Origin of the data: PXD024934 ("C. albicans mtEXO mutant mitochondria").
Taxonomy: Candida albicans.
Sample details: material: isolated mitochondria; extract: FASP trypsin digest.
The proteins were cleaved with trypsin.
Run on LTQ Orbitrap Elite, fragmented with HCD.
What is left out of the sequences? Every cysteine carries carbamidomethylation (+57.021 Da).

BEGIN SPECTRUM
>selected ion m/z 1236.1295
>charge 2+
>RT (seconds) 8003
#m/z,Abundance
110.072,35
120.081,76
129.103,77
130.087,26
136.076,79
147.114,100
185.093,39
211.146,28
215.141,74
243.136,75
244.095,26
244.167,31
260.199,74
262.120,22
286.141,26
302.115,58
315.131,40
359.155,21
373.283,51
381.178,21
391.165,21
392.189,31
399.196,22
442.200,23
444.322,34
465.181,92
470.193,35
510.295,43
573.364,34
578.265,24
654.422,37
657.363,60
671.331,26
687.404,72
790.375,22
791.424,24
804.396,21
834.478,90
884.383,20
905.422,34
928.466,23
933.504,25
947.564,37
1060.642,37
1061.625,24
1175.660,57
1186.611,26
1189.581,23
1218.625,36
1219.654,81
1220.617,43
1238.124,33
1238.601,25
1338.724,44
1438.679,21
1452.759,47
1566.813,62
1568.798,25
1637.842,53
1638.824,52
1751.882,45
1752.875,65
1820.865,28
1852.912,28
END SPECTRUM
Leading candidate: IESSTTTNANNYDLLFNEALIK [confident, 99%]
Mods: none
Elemental formula: C108H171N27O39
Precursor error: +8.8 ppm
Matched intensity: 54%
From protein: Signal recognition particle subunit SRP72 (CAALFM_C602470WA, A0A1D8PPX2)
Position in protein: 169-190
Order taken from the database: I1-E2, S3-T6
Ions assigned: 120.081 (imm. F), 129.103 (y1-H2O), 130.087 (y1-NH3), 136.076 (imm. Y), 147.114 (y1), 215.141 (a2), 243.136 (b2), 244.095 (internal NE), 260.199 (y2), 262.120 (internal FN), 315.131 (internal NEA), 373.283 (y3), 444.322 (y4), 573.364 (y5), 687.404 (y6), 834.478 (y7), 905.422 (b9), 947.564 (y8), 1060.642 (y9), 1175.660 (y10), 1338.724 (y11), 1452.759 (y12), 1566.813 (y13), 1637.842 (y14), 1751.882 (y15), 1752.875 (y15 isotope), 1852.912 (y16)